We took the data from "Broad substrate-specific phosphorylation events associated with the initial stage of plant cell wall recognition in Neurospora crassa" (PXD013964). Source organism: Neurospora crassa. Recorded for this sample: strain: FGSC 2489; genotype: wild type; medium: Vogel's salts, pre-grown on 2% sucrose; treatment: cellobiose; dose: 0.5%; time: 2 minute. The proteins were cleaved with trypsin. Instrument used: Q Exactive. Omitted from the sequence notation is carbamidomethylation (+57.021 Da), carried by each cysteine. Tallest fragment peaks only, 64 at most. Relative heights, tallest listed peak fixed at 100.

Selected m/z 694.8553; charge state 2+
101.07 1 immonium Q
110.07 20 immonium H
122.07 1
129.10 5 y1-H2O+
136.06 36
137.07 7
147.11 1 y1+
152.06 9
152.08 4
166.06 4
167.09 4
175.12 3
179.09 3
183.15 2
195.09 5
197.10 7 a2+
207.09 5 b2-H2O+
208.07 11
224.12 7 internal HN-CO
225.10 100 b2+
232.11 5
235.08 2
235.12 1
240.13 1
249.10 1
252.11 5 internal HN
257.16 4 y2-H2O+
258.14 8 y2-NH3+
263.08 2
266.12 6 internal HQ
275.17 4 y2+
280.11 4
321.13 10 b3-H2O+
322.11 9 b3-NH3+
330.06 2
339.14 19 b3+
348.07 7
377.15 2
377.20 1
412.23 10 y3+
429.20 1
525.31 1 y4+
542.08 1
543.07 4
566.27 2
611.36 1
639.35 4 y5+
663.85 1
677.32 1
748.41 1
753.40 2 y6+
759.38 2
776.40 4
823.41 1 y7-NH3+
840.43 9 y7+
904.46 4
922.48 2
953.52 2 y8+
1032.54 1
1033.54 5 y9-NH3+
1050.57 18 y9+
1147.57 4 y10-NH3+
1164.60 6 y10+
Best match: SHNPISNNLHQK
Probability correct: 99%
Mods: none
Calculated monoisotopic mass: 1387.6957 Da
Precursor mass error: +0.3 ppm
Matched intensity: 65%
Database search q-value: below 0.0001